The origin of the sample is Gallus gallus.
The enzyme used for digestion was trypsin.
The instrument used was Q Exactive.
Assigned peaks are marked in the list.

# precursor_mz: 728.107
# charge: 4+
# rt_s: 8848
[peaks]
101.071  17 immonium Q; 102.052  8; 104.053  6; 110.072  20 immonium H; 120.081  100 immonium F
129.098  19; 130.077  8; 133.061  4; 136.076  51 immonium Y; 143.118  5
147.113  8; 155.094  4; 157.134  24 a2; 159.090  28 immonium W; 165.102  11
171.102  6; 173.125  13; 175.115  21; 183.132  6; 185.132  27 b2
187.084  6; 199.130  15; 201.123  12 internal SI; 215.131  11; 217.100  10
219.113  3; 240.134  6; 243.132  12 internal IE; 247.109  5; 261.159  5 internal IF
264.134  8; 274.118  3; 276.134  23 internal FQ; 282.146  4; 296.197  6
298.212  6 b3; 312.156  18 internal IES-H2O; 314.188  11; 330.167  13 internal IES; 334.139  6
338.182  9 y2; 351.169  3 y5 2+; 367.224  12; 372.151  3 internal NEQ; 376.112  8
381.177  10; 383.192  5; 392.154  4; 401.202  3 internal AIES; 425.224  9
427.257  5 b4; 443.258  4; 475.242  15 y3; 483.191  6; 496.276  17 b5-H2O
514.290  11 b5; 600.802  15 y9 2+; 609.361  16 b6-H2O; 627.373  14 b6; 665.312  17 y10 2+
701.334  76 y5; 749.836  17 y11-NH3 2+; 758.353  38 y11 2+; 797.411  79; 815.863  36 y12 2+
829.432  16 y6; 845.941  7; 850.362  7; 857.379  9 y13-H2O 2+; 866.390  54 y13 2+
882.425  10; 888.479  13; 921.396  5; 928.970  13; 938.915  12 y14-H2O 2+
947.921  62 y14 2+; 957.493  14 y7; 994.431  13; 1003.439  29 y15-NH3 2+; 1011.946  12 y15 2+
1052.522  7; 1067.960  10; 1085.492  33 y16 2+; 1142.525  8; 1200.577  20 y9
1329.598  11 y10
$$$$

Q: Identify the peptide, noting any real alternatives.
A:
  LAIESIIFQYTDWENEQKPEHYR, 99%

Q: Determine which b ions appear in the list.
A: b2, b3, b4, b5 and b6.

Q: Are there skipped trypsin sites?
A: The peptide contains none.

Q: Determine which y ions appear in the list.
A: y2, y3, y5, y6, y7, y9, y10, y11, y12, y13, y14, y15 and y16.

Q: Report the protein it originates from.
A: Carboxylic ester hydrolase (BCHE, A0A8V0X1T8), residues 460 to 482.